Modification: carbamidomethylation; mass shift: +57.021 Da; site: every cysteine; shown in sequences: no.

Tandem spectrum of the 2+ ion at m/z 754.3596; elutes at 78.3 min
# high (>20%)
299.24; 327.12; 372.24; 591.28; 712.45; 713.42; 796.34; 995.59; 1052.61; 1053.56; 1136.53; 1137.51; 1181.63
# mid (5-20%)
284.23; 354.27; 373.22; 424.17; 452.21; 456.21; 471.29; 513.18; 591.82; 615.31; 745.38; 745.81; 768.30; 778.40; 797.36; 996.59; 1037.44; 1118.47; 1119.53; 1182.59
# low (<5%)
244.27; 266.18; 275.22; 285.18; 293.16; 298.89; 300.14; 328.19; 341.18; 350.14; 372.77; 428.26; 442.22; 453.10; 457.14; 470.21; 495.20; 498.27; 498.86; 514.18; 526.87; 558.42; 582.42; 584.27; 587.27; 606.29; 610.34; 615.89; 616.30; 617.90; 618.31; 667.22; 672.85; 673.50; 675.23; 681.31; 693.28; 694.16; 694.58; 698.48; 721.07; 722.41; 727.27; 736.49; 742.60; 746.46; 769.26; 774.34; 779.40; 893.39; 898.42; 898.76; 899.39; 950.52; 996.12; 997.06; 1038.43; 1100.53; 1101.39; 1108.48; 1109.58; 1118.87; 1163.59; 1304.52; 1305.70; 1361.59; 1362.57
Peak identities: 275.22 = y3, 372.24 = y4, 471.29 = y5, 558.42 = y6, 615.31 = y7, 712.45 = y8, 898.42 = y9, 995.59 = y10, 498.27 = y10++, 1052.61 = y11, 526.87 = y11++, 1181.63 = y12, 591.28 = y12++, 672.85 = y13++, 327.12 = b2, 456.21 = b3, 513.18 = b4, 610.34 = b5, 796.34 = b6, 950.52 = b8, 1037.44 = b9, 1136.53 = b10, 1304.52 = b12, 1361.59 = b13, 354.27 = y4-H2O, 778.40 = b6-H2O, 1118.47 = b10-H2O, 299.24 = a2, 768.30 = a6, 745.38 = parent-H2O++, 457.14 = b3 13C, 514.18 = b4 13C, 713.42 = y8 13C, 779.40 = b6-H2O 13C, 797.36 = b6 13C, 1038.43 = b9 13C, 1053.56 = y11 13C, 1137.51 = b10 13C, 1182.59 = y12 13C, 1305.70 = b12 13C, 1362.57 = b13 13C
Peptide call: YYEGPWPGSVPAGK, 99%
Modifications: none | Chemical formula: C72H98N16O20 | Calculated mass: 1506.7143 Da | Source protein: Light harvesting protein (AB1Y20_006543, A0AB34J0Z7) | Organism: Prymnesium parvum | Measured neutral mass: 1506.705 Da

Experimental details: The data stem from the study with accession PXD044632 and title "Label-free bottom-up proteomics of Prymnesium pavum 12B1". organism=Prymnesium parvum. Conditions of this sample: strain: 12B1; material: lyophilized cell pellet; extract: tryptic peptides (urea/SDS lysate). The enzyme used for digestion was trypsin. Peptides were fragmented with CID and the spectra were recorded on Orbitrap Fusion. Fragment tolerance: 0.5 m/z.